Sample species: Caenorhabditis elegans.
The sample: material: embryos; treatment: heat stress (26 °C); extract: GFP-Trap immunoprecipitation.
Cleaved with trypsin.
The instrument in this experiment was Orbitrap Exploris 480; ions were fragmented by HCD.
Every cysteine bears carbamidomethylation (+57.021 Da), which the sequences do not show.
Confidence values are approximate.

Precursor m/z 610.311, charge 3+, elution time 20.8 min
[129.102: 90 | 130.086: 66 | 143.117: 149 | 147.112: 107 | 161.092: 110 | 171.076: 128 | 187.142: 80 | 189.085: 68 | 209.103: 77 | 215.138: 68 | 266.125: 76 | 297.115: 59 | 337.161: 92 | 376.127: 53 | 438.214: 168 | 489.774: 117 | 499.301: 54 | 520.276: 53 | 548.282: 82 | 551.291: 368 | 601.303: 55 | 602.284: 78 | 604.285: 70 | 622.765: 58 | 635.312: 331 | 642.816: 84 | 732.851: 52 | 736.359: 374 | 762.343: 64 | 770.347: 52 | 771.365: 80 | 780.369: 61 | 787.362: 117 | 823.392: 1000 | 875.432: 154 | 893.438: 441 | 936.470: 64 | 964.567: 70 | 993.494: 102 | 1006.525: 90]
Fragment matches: {"147.112": "y1", "548.282": "y4", "635.312": "y5", "736.359": "y6", "823.392": "y7", "936.470": "y8", "993.494": "y9", "215.138": "b2", "551.291": "b5", "893.438": "b9", "1006.525": "b10", "129.102": "y1-18", "130.086": "y1-17", "875.432": "b9-18", "438.214": "b9-18^2+", "187.142": "a2", "161.092": "ST-28 internal", "171.076": "ST-18 internal", "189.085": "ST internal", "209.103": "AH internal", "266.125": "HQ internal", "337.161": "AHQ internal", "376.127": "SCQ internal"}
Peptide: ITAHQPSTGISTSCQLK
P(correct): 99%
Competing matches: none
Mods: only the fixed ones
Matched intensity: 77%
Protein match: Kinesin like protein-15 (klp-15, Q9NL41)
Position in protein: 452-468
Taxon: Caenorhabditis elegans
Observed mass: 1827.911 Da
Order taken from the database: I1-T2, A3-Q5, P6-T8, C14-L16